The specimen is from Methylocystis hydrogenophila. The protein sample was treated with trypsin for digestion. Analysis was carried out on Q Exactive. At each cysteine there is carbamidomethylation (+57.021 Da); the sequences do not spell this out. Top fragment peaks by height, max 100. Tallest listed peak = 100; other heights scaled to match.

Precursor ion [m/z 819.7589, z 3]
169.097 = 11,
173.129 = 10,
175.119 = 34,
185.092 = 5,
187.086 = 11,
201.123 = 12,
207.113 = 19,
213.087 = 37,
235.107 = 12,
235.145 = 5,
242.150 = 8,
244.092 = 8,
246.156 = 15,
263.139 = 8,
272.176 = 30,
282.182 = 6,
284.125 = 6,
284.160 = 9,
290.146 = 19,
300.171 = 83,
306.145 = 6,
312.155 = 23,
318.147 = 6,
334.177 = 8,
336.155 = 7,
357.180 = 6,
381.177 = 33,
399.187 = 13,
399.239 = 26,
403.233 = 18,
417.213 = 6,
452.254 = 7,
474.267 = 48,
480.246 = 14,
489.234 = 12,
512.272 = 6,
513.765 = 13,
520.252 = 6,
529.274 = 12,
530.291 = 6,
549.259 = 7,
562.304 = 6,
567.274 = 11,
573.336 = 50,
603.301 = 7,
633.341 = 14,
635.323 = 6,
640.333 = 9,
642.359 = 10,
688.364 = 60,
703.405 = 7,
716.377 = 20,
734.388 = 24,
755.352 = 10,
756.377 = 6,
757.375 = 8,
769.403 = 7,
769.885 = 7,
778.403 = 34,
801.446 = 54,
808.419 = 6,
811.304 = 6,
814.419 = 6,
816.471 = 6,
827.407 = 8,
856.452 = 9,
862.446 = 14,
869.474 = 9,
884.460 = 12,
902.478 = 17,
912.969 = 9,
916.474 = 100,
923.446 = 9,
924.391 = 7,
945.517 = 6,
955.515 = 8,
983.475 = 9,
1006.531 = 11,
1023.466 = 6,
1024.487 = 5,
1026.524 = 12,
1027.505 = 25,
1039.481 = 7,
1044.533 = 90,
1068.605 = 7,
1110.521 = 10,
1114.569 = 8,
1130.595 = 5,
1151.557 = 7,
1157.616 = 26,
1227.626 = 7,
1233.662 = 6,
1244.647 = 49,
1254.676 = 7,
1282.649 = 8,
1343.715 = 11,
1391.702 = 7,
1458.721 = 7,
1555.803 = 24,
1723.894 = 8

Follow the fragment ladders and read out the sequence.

The precursor is at m/z 819.7589, its charge is 3+, and its neutral mass is 2456.255 Da.

y series read C-terminus first; origin at water plus a proton (19.018):
y1 175.119: +156.101 = R
y2 290.146: +115.027 = D
y3 403.233: +113.087 = L/I
y4 474.267: +71.034 = A
y5 573.336: +99.069 = V
y6 688.364: +115.028 = D
y7 801.446: +113.082 = L/I
y8 916.474: +115.028 = D
y9 1044.533: +128.059 = Q
y10 1157.616: +113.083 = L/I
y11 1244.647: +87.031 = S
y12 1343.715: +99.068 = V
y14 1555.803: +212.088 = a gap that fits D + P (order open)
y16 1723.894: +168.091 = a gap that fits A + P (order open)
Delta mass, final y ion to intact peptide (MH+): 733.37 = a stretch that the mass alone does not identify

b-ion ladder, read starting at the N-terminus, from a single proton (1.007):
b2 300.171: +299.164 = a gap that fits L/I + W (order open)
b3 399.239: +99.068 = V
b4 562.304: +163.065 = Y
b5 633.341: +71.037 = A
b6 734.388: +101.047 = T
b8 902.478: +168.090 = a gap that fits A + P (order open)

Partial sequence: [299.164]VYAT[168.090][212.088]VSLQDLDVALDR. Leu and Ile weigh the same, so both are written L.

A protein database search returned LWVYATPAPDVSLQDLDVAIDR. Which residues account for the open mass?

- LW: calculated 299.163, observed 299.164
- PA: calculated 168.090, observed 168.090
- PD: calculated 212.080, observed 212.088
The peptide's calculated mass is 2456.259 Da.

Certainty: 99%
Annotated peaks: 175.12 = y1, 290.15 = y2, 403.23 = y3, 474.27 = y4, 573.34 = y5, 688.36 = y6, 801.45 = y7, 916.47 = y8, 1044.53 = y9, 1157.62 = y10, 1244.65 = y11, 1343.72 = y12, 1555.80 = y14, 778.40 = y14^2+, 1723.89 = y16, 862.45 = y16^2+, 912.97 = y17^2+, 300.17 = b2, 399.24 = b3, 562.30 = b4, 633.34 = b5, 734.39 = b6, 902.48 = b8, 1026.52 = y9-18, 1027.51 = y9-17, 513.77 = y9-18^2+, 1227.63 = y11-17, 769.40 = y14-18^2+, 769.89 = y14-17^2+, 716.38 = b6-18, 884.46 = b8-18, 1282.65 = b12-18, 272.18 = a2, 169.10 = internal-PA, 173.13 = internal-SL-28, 185.09 = internal-PD-28, 201.12 = internal-SL, 207.11 = internal-YA-28, 213.09 = internal-PD, 235.11 = internal-YA, 235.15 = internal-VY-28, 242.15 = internal-LQ, 244.09 = internal-QD, 263.14 = internal-VY, 284.13 = internal-APD, 312.16 = internal-PDV, 318.15 = internal-YAT-18, 334.18 = internal-VYA, 336.16 = internal-YAT, 357.18 = internal-LQD, 381.18 = internal-PAPD, 399.19 = internal-PDVS, 480.25 = internal-PAPDV, 512.27 = internal-PDVSL, 520.25 = internal-WVYA, 567.27 = internal-PAPDVS, 640.33 = internal-PDVSLQ